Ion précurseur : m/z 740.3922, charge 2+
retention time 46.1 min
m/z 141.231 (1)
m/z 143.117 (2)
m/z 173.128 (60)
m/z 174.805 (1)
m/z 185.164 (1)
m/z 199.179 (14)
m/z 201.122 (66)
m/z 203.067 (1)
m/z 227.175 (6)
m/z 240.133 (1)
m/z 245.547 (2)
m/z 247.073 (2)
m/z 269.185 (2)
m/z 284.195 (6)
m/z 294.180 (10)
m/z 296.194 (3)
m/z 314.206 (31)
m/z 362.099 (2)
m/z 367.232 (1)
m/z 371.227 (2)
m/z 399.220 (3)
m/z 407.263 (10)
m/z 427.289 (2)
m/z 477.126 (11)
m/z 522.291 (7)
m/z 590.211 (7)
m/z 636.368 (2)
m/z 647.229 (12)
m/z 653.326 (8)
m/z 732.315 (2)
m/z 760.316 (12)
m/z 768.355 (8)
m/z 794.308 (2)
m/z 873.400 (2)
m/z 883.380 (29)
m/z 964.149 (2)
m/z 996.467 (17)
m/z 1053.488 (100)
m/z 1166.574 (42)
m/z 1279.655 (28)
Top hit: TVLLGIDDMDIFK
ID confidence: very strong
Modified residues: none
Theoretical neutral mass: 1478.7691 Da
Precursor mass error: +0.5 ppm
Share of listed intensity explained: 89%
Bond coverage: 10 of 12
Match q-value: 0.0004
Measured neutral mass: 1478.770 Da
Annotated peaks: 173.128 is a2+; 199.179 is int(LL-CO); 201.122 is b2+; 227.175 is int(LL); 247.073 is int(DM); 284.195 is int(LLG); 294.180 is y2+; 296.194 is b3-H2O+; 314.206 is b3+; 362.099 is int(DDM); 399.220 is int(LGID); 407.263 is y3+; 427.289 is b4+; 477.126 is int(DDMD); 522.291 is y4+; 653.326 is y5+; 768.355 is y6+; 883.380 is y7+; 996.467 is y8+; 1053.488 is y9+; 1166.574 is y10+; 1279.655 is y11+

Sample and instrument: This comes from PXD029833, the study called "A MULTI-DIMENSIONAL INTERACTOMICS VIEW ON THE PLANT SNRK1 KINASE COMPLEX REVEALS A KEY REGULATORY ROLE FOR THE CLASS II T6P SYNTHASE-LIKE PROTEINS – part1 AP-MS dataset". The biological material was derived from Arabidopsis thaliana. Protein digestion was performed with trypsin.